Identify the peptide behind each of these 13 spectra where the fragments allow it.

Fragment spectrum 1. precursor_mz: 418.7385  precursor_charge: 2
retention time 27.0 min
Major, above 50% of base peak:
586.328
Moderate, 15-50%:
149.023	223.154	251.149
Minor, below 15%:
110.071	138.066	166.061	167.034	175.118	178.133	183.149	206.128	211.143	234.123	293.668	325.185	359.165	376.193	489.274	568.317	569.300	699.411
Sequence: HLPINSR (confidence 99%)
Mods: none
Identified fragments: 110.07 [Imm-H], 175.12 [y1], 183.15 [internal-LP-CO], 211.14 [internal-LP], 223.15 [a2], 251.15 [b2], 293.67 [y5++], 325.19 [internal-PIN], 359.17 [y3-NH3], 376.19 [y3], 489.27 [y4], 568.32 [y5-H2O], 569.30 [y5-NH3], 586.33 [y5], 699.41 [y6]

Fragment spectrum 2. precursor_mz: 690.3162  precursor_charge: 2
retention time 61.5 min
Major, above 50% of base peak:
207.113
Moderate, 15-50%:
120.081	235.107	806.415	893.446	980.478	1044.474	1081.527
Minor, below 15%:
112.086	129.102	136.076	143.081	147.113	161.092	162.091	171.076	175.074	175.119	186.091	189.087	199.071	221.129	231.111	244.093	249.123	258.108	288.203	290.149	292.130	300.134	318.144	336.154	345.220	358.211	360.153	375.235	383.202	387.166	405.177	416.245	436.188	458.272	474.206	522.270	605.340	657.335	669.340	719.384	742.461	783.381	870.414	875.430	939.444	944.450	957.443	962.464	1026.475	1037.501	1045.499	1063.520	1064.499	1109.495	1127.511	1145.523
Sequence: SFTSSSNFM[Oxidation]SIR (confidence 99%)
Mods: oxidation on M9
Identified fragments: 112.09 [Imm-R-NH3], 120.08 [Imm-F], 161.09 [internal-TS-CO], 171.08 [internal-TS-H2O], 175.12 [y1], 189.09 [internal-TS], 207.11 [a2], 221.13 [internal-FT-CO], 231.11 [internal-FT-H2O], 235.11 [b2], 249.12 [internal-FT], 288.20 [y2], 318.14 [b3-H2O], 336.15 [b3], 358.21 [y3-NH3], 375.24 [y3], 405.18 [b4-H2O], 458.27 [y4-CH4SO], 522.27 [y4], 605.34 [y5-CH4SO], 669.34 [y5], 719.38 [y6-CH4SO], 783.38 [y6], 806.42 [y7-CH4SO], 870.41 [y7], 893.45 [y8-CH4SO], 957.44 [y8], 980.48 [y9-CH4SO], 1026.48 [y9-H2O], 1044.47 [y9], 1081.53 [y10-CH4SO], 1127.51 [y10-H2O], 1145.52 [y10]

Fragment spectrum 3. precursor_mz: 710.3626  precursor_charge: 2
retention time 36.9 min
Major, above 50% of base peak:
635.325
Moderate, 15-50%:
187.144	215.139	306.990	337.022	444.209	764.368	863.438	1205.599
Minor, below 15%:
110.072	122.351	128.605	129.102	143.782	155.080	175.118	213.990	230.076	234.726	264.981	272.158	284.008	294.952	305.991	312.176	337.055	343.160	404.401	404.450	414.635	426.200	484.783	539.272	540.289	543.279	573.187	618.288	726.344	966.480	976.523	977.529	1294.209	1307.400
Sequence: TINDLVEPPEHR (confidence 99%)
Mods: none
Identified fragments: 110.07 [Imm-H], 175.12 [y1], 187.14 [a2], 215.14 [b2], 230.08 [internal-ND], 312.18 [y2], 343.16 [internal-IND], 426.20 [b4-H2O], 444.21 [b4], 635.33 [y5], 764.37 [y6], 863.44 [y7], 976.52 [y8], 977.53 [y8 isotope], 1205.60 [y10]

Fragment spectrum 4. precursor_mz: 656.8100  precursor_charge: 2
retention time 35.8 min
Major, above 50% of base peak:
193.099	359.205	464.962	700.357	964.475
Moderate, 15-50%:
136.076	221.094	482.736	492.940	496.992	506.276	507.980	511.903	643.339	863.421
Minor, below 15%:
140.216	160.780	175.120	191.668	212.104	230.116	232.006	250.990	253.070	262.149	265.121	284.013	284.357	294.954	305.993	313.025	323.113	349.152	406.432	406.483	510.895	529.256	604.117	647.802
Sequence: GYQTYGHFPSR (confidence 99%)
Mods: none
Identified fragments: 136.08 [Imm-Y], 175.12 [y1], 193.10 [a2], 212.10 [internal-QT-H2O], 221.09 [b2], 230.12 [internal-QT], 262.15 [y2], 265.12 [internal-TY], 349.15 [b3], 359.21 [y3], 482.74 [y8++], 506.28 [y4], 643.34 [y5], 647.80 [precursor-H2O++], 700.36 [y6], 863.42 [y7], 964.48 [y8]

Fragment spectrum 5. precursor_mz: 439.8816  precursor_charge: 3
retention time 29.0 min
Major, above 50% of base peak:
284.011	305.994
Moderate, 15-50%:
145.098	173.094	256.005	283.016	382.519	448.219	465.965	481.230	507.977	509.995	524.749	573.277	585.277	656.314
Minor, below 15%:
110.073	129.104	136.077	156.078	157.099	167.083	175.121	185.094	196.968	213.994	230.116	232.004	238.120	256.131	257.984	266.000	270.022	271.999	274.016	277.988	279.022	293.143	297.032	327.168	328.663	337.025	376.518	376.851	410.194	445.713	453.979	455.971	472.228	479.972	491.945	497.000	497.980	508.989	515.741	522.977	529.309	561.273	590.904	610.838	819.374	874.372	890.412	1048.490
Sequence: ATPSAAYAHSADR (confidence 99%)
Mods: none
Identified fragments: 110.07 [Imm-H], 136.08 [Imm-Y], 145.10 [a2], 173.09 [b2], 175.12 [y1], 230.12 [internal-SAA], 238.12 [internal-PSA-H2O], 256.13 [internal-PSA], 293.14 [y5++], 327.17 [internal-PSAA], 328.66 [y6++], 382.52 [y11+++], 410.19 [y7++], 445.71 [y8++], 448.22 [y4], 472.23 [y9-H2O++], 481.23 [y9++], 515.74 [y10-H2O++], 524.75 [y10++], 561.27 [internal-PSAAYA], 573.28 [y11++], 585.28 [y5], 656.31 [y6], 819.37 [y7], 890.41 [y8], 1048.49 [y10]

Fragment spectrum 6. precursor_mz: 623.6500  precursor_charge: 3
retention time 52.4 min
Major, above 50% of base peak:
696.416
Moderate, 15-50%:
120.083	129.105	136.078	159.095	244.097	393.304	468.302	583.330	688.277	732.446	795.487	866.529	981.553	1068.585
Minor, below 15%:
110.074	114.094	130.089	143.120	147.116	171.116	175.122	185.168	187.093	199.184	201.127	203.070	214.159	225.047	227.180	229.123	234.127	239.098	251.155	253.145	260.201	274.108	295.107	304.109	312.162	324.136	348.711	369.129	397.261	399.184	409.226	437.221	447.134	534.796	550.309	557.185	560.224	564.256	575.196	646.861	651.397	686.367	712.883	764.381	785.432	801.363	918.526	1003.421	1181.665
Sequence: [Carbamyl]-KIC[Carbamidomethyl]DQISDAVLDAHLK (confidence 90%)
Mods: carbamylation on the N-terminus and carbamidomethylation on C3
Identified fragments: 110.07 [Imm-H], 129.11 [y1-H2O], 130.09 [y1-NH3], 143.12 [internal-AV-CO], 147.12 [y1], 171.12 [internal-AV], 201.13 [internal-IS], 203.07 [internal-SD], 229.12 [internal-LD], 244.10 [internal-DQ], 251.16 [internal-HL], 260.20 [y2], 274.11 [internal-SDA], 324.14 [internal-DAH], 348.71 [y6++], 397.26 [y3], 437.22 [internal-LDAH], 468.30 [y4], 534.80 [y10++], 583.33 [y5], 646.86 [y12-NH3++], 696.42 [y6], 712.88 [y13++], 795.49 [y7], 866.53 [y8], 981.55 [y9], 1068.59 [y10], 1181.67 [y11]

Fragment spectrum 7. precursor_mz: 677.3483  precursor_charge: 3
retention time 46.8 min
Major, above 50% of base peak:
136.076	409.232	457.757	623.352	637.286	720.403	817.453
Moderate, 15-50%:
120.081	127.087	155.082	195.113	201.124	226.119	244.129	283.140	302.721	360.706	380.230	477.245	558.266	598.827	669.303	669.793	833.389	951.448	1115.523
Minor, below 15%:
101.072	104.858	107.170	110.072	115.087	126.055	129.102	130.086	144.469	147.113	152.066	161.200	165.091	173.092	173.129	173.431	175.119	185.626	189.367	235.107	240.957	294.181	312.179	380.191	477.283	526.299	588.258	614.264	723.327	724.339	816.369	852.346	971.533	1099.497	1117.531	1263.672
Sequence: N[Deamidated]GGQPPPGQPKGPPPPPGQPK (confidence 60%); alternatively PQGPPPQGGNQPQGPPPPPGK as its M+1 isotope (confidence 15%)
Identified fragments under the best match: 101.07 [Imm-Q], 129.10 [y1-H2O], 130.09 [y1-NH3], 147.11 [y1], 283.14 [internal-GQP], 312.18 [y6++], 360.71 [y7++], 380.19 [internal-GQPP], 380.23 [internal-PKGP], 409.23 [y8++], 457.76 [y9++], 477.25 [internal-PPPGQ], 477.28 [internal-PKGPP], 526.30 [y5], 623.35 [y6], 720.40 [y7], 816.37 [b9-H2O], 817.45 [y8], 971.53 [y10]

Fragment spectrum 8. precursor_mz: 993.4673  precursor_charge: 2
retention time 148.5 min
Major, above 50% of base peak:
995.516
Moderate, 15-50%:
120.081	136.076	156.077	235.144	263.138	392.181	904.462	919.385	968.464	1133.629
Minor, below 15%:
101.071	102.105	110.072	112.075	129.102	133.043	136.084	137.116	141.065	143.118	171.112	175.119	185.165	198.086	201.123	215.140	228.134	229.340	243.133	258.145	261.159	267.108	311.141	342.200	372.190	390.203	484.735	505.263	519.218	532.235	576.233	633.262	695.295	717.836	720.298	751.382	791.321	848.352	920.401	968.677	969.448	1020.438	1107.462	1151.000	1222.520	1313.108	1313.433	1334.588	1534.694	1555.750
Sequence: YVELFLNSTAGASGGAYEH (confidence 99%)
Mods: none
Identified fragments: 110.07 [Imm-H], 120.08 [Imm-F], 136.08 [Imm-Y], 156.08 [y1], 215.14 [internal-EL-CO], 228.13 [internal-LN], 235.14 [a2], 243.13 [internal-EL], 261.16 [internal-LF], 263.14 [b2], 267.11 [y2-H2O], 342.20 [internal-VEL], 372.19 [internal-ELF-H2O], 390.20 [internal-ELF], 392.18 [b3], 505.26 [b4], 519.22 [y4], 576.23 [y5], 633.26 [y6], 720.30 [y7], 791.32 [y8], 848.35 [y9], 919.39 [y10], 1020.44 [y11], 1107.46 [y12], 1334.59 [y14]

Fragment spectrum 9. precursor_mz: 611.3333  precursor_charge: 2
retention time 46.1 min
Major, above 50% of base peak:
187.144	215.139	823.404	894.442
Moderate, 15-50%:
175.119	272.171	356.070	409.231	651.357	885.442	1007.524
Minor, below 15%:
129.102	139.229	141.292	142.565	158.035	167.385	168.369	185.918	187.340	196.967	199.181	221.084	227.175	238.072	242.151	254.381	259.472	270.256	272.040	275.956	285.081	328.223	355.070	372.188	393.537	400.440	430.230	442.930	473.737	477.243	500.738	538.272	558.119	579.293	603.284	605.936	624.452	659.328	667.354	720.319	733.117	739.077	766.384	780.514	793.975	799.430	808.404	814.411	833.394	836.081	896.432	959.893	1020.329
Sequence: TLLAGDIEHPR (confidence 99%)
Mods: none
Identified fragments: 175.12 [y1], 187.14 [a2], 199.18 [internal-LL-CO], 215.14 [b2], 227.18 [internal-LL], 242.15 [internal-LAG], 272.17 [y2], 328.22 [b3], 409.23 [y3], 477.24 [internal-IEHP], 538.27 [y4], 651.36 [y5], 766.38 [y6], 823.40 [y7], 894.44 [y8], 1007.52 [y9]

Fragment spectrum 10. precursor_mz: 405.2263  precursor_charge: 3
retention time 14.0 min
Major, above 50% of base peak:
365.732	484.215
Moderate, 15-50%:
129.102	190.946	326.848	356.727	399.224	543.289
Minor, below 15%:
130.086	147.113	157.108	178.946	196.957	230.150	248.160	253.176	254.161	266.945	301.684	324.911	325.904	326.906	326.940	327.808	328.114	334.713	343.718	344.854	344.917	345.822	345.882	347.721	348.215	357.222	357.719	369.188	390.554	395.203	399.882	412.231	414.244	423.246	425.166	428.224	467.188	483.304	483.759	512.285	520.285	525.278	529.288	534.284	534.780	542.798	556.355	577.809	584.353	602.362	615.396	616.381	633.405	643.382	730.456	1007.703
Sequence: RPDDPTRKTK (confidence 99%)
Mods: none
Identified fragments: 129.10 [y1-H2O], 130.09 [y1-NH3], 147.11 [y1], 230.15 [y2-H2O], 248.16 [y2], 254.16 [b2], 328.11 [internal-PDD], 356.73 [y6-H2O++], 357.22 [y6-NH3++], 365.73 [y6++], 369.19 [b3], 399.22 [precursor-H2O+++], 414.24 [y7-H2O++], 423.25 [y7++], 425.17 [internal-PDDP], 467.19 [b4-NH3], 483.30 [internal-PTRK], 483.76 [b8++], 484.22 [b4], 520.29 [y9-H2O++], 525.28 [b9-H2O++], 529.29 [y9++], 534.28 [b9++], 584.35 [internal-PTRKT], 615.40 [y5-H2O], 616.38 [y5-NH3], 633.41 [y5], 730.46 [y6]

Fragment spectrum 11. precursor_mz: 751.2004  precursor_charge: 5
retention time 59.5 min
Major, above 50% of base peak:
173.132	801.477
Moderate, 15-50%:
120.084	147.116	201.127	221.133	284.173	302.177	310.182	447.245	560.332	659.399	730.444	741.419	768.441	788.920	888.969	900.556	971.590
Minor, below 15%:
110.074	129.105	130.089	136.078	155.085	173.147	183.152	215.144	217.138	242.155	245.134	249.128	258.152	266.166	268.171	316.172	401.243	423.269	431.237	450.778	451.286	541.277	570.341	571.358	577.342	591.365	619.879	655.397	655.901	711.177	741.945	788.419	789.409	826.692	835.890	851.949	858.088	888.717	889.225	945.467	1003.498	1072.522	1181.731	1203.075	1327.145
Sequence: GYVKQSLNC[Carbamidomethyl]LTKRSITFLC[Carbamidomethyl]GDAGPLAVAAVLYHK as its M+1 isotope (confidence 45%); alternatively GYVKQSLN[Deamidated]C[Carbamidomethyl]LTKRSITFLC[Carbamidomethyl]GDAGPLAVAAVLYHK (confidence 10%); alternatively GYVKQ[Deamidated]SLNC[Carbamidomethyl]LTKRSITFLC[Carbamidomethyl]GDAGPLAVAAVLYHK (confidence 5%)
Identified fragments under the best match: 110.07 [Imm-H], 120.08 [Imm-F], 129.11 [y1-H2O], 130.09 [y1-NH3], 136.08 [Imm-Y], 147.12 [y1], 242.16 [internal-AVA], 266.17 [y2-H2O], 268.17 [internal-GPL], 302.18 [internal-SIT], 401.24 [y7++], 431.24 [b4-NH3], 447.25 [y3], 450.78 [y8++], 560.33 [y4], 591.37 [y11++], 619.88 [y12++], 655.40 [y13++], 655.90 [y13++ isotope], 659.40 [y5], 730.44 [y6], 741.42 [y15++], 801.48 [y7], 971.59 [y9], 1181.73 [y11]

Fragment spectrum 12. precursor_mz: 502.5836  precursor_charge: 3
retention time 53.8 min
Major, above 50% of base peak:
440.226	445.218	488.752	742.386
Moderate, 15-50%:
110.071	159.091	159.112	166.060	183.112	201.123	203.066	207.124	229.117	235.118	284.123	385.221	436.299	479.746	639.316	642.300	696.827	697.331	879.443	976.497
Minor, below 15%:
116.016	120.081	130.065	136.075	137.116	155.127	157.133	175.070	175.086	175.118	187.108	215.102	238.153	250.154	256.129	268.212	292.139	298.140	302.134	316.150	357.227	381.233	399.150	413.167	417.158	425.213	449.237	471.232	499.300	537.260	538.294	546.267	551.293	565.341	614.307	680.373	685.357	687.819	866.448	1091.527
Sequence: IDSVDPHGFISYR (confidence 99%)
Mods: none
Identified fragments: 110.07 [Imm-H], 120.08 [Imm-F], 136.08 [Imm-Y], 159.11 [internal-SV-CO], 175.07 [internal-DS-CO], 175.12 [y1], 187.11 [internal-SV], 201.12 [a2], 203.07 [internal-DS], 207.12 [internal-PH-CO], 215.10 [internal-VD], 229.12 [b2], 235.12 [internal-PH], 284.12 [internal-DSV-H2O], 292.14 [internal-PHG], 298.14 [b3-H2O], 302.13 [internal-DSV], 316.15 [b3], 417.16 [internal-DSVD], 425.21 [y3], 440.23 [y7++], 479.75 [y8-H2O++], 488.75 [y8++], 537.26 [y9-H2O++], 538.29 [y4], 546.27 [y9++], 639.32 [y11++], 685.36 [y5], 687.82 [y12-H2O++], 696.83 [y12++], 697.33 [y12++ isotope], 742.39 [y6], 879.44 [y7], 976.50 [y8], 1091.53 [y9]

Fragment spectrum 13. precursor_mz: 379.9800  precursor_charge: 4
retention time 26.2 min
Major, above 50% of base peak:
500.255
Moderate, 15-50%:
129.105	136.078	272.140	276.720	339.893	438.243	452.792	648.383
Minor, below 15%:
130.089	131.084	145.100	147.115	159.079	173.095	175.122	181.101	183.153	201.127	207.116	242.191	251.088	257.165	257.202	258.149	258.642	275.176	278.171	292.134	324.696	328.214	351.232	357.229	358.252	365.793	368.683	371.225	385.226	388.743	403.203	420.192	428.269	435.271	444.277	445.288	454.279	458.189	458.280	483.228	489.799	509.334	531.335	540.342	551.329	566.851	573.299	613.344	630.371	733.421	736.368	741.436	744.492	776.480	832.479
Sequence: RDLDLKKPIYQK (confidence 99%)
Mods: none
Identified fragments: 129.11 [y1-H2O], 130.09 [y1-NH3], 136.08 [Imm-Y], 147.12 [y1], 242.19 [internal-LK], 257.17 [y2-H2O], 257.20 [internal-KK], 258.15 [y2-NH3], 272.14 [b2], 275.18 [y2], 292.13 [internal-YQ], 324.70 [y5++], 339.89 [y8+++], 357.23 [a3], 371.23 [b6++], 385.23 [b3], 388.74 [y6++], 435.27 [b7++], 438.24 [y3], 444.28 [y7-NH3++], 452.79 [y7++], 483.23 [b4-NH3], 500.26 [b4], 509.33 [y8++], 531.34 [b9-H2O++], 540.34 [b9++], 551.33 [y4], 566.85 [y9++], 613.34 [b5], 648.38 [y5], 741.44 [b6], 776.48 [y6]

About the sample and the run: Sample species: Homo sapiens. The method of fragmentation was HCD.